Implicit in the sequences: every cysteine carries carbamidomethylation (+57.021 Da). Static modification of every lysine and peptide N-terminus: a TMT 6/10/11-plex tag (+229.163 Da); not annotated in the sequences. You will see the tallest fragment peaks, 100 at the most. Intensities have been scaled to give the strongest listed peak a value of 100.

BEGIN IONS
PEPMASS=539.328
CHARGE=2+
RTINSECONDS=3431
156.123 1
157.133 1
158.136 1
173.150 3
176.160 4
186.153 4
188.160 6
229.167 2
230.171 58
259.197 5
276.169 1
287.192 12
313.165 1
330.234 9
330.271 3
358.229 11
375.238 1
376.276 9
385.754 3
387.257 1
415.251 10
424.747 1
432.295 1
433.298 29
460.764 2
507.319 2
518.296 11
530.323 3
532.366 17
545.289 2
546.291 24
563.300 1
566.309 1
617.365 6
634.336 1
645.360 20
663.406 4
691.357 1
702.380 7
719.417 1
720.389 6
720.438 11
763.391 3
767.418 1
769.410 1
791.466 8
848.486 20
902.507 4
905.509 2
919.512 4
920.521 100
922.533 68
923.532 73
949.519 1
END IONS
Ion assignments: 376.276 y(1), 433.298 y(2), 532.366 y(3), 663.406 y(4), 791.466 y(6), 287.192 b(1), 358.229 b(2), 415.251 b(3), 546.291 b(4), 645.360 b(5), 702.380 b(6), 259.197 a(1), 330.234 a(2), 387.257 a(3), 518.296 a(4), 617.365 a(5), 530.323 p-H2O²⁺, 230.171 whole tag
Leading candidate: GAGMVGK [very strong, 99%]
Mods: only the fixed ones; Elemental formula: C41[13C]8H86N10[15N]2O12S; Calculated monoisotopic mass: 1076.6418 Da; Bond coverage: 6 of 6; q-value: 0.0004; Protein match: Plastocyanin (petE, P55020); Position in protein: 115-121; Protein's organism: Synechococcus elongatus; Observed mass: 1076.641 Da

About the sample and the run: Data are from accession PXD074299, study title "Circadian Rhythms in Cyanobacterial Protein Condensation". organism=Synechococcus elongatus PCC 7942 = FACHB-805. Sample details: strain: PCC 7942; time: dusk; extract: soluble supernatant fraction. The enzyme used for digestion was trypsin. Fragmentation by HCD; spectra measured on Orbitrap Fusion Lumos.